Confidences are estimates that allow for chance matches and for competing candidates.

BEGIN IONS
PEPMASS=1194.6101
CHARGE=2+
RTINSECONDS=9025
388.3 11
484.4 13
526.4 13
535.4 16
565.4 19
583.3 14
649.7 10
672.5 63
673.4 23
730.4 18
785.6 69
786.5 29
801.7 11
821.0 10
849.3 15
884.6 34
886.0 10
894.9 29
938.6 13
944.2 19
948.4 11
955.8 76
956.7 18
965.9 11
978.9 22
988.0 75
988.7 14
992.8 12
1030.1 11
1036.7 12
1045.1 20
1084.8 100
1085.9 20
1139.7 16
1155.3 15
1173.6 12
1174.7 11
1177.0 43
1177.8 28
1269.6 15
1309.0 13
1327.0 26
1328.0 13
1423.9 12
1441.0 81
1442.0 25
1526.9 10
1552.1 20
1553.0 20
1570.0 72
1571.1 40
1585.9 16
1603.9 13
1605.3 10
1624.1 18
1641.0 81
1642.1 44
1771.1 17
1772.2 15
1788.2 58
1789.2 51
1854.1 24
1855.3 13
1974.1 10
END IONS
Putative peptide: EAVDSVFAENEIEAVIHFAGLK (99%)
PTMs: none | Formula: C108H166N26O35 | Monoisotopic mass: 2387.2009 Da | From protein: UDP-glucose 4-epimerase (galE, P55180) | Residues: 63-84 | Observed mass: 2387.206 Da
Peak labels:
| m/z | ion |
|---|---|
| 388.3 | y4 |
| 535.4 | y5 |
| 672.5 | y6 |
| 785.6 | y7 |
| 884.6 | y8 |
| 955.8 | y9 |
| 1084.8 | y10 |
| 1327.0 | y12 |
| 1441.0 | y13 |
| 1570.0 | y14 |
| 1641.0 | y15 |
| 1788.2 | y16 |
| 894.9 | y16 2+ |
| 944.2 | y17 2+ |
| 1974.1 | y18 |
| 988.0 | y18 2+ |
| 1603.9 | b15 |
| 1854.1 | b17 |
| 1423.9 | y13-NH3 |
| 1771.1 | y16-NH3 |
| 978.9 | y18-H2O 2+ |
| 484.4 | b5-H2O |
| 730.4 | b7-H2O |
| 801.7 | b8-H2O |
| 1173.6 | b11-H2O |
| 1585.9 | b15-H2O |
| 673.4 | y6 M+1 |
| 786.5 | y7 M+1 |
| 956.7 | y9 M+1 |
| 1085.9 | y10 M+1 |
| 1328.0 | y12 M+1 |
| 1442.0 | y13 M+1 |
| 1571.1 | y14 M+1 |
| 1642.1 | y15 M+1 |
| 1772.2 | y16-NH3 M+1 |
| 1789.2 | y16 M+1 |
| 1855.3 | b17 M+1 |

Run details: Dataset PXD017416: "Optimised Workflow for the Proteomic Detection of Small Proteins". Taxon: Bacillus subtilis subsp. subtilis str. 168. Recorded for this sample: strain: 168 trp+; material: cells; extract: trypsin digest; method: LTQ Orbitrap Elite, CID. Protein digestion was performed with trypsin. How were the ions fragmented? By CID. Expect fragment mass errors of up to 0.5 m/z.